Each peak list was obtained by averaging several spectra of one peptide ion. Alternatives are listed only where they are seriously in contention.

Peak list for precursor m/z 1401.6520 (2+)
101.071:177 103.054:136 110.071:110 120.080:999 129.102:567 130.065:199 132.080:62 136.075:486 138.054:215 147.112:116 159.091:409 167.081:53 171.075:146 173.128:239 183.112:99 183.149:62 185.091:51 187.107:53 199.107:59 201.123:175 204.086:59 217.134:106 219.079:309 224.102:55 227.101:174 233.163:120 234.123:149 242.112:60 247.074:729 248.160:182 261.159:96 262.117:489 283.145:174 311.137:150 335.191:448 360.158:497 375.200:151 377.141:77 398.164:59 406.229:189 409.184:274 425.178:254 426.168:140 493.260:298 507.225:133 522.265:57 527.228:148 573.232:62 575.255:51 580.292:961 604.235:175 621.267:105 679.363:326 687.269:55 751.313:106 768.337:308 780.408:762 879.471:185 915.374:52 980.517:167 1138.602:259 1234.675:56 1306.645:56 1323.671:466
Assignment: DMIFNFYFDVWGQ[Deamidated]GTTVTVSSASTK (about even); DMIFN[Deamidated]FYFDVWGQGTTVTVSSASTK (about even)
The peaks do not settle the modification site.
Ions assigned (best match): [(147.112, "y1"), (248.160, "y2"), (335.191, "y3"), (406.229, "y4"), (493.260, "y5"), (580.292, "y6"), (679.363, "y7"), (780.408, "y8"), (879.471, "y9"), (980.517, "y10"), (247.074, "b2"), (360.158, "b3"), (507.225, "b4"), (621.267, "b5"), (768.337, "b6"), (129.102, "y1-H2O"), (1306.645, "y14-H2O"), (604.235, "b5-NH3"), (751.313, "b6-NH3"), (219.079, "a2"), (173.128, "internal TV-CO"), (183.112, "internal TV-H2O"), (187.107, "internal VS"), (201.123, "internal TV"), (233.163, "internal IF-CO"), (234.123, "internal FN-CO"), (261.159, "internal IF"), (262.117, "internal FN"), (283.145, "internal FY-CO"), (311.137, "internal FY"), (375.200, "internal IFN"), (409.184, "internal FNF"), (425.178, "internal NFY"), (426.168, "internal YFD"), (522.265, "internal IFNF"), (573.232, "internal FYFD"), (120.080, "imm. F"), (136.075, "imm. Y"), (159.091, "imm. W")]

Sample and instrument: The method of fragmentation was HCD.